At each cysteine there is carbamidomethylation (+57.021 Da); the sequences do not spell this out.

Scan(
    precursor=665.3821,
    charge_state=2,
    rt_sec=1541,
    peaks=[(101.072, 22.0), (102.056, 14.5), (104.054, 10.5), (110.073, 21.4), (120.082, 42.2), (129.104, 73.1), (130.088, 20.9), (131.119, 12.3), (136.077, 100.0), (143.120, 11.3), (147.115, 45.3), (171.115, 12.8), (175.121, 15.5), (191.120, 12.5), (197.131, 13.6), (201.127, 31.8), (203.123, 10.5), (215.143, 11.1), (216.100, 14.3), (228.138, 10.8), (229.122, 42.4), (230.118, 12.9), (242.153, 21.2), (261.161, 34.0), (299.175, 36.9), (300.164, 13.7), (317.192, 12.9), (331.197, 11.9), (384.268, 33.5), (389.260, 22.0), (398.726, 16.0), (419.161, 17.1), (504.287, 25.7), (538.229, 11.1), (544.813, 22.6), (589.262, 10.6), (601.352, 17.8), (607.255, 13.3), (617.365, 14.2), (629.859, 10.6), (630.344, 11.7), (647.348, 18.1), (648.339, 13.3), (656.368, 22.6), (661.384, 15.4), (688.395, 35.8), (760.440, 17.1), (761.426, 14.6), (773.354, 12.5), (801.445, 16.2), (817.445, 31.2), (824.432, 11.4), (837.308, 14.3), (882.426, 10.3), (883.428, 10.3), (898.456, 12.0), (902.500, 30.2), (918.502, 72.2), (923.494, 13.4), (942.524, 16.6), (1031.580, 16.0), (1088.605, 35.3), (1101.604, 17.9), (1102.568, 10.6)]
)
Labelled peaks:
147.12 y1 +K
261.16 y2 +N
389.26 y3 +K
504.29 y4 +D
617.37 y5 +I
688.40 y6 +A
817.45 y7 +E
918.50 y8 +T
1031.58 y9 +L
1088.61 y10 +G
544.81 y10(2+)
601.35 y11(2+) +L
629.86 y12(2+) +G
242.15 b3 +AGL
299.18 b4 +G
129.10 y1-H2O
130.09 y1-NH3
923.49 b10-H2O
101.07 a2
656.37 parent-H2O(2+)
228.14 internal-GLG
102.06 Imm-E
Ranked matches:
1. AGLGLTEAIDKNK (confidence 0.99)
Modifications: none
Calculated mass: 1328.7300 Da
Share of listed intensity explained: 45%
Species: Homo sapiens

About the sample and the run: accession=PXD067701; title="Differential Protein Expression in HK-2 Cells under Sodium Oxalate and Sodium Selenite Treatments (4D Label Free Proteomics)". Source species: Homo sapiens. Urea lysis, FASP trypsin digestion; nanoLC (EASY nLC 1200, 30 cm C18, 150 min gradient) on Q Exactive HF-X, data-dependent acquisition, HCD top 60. Conditions of this sample: strain: HK-2; material: cells; treatment: sodium oxalate. Digested with trypsin. The fragmentation method was HCD.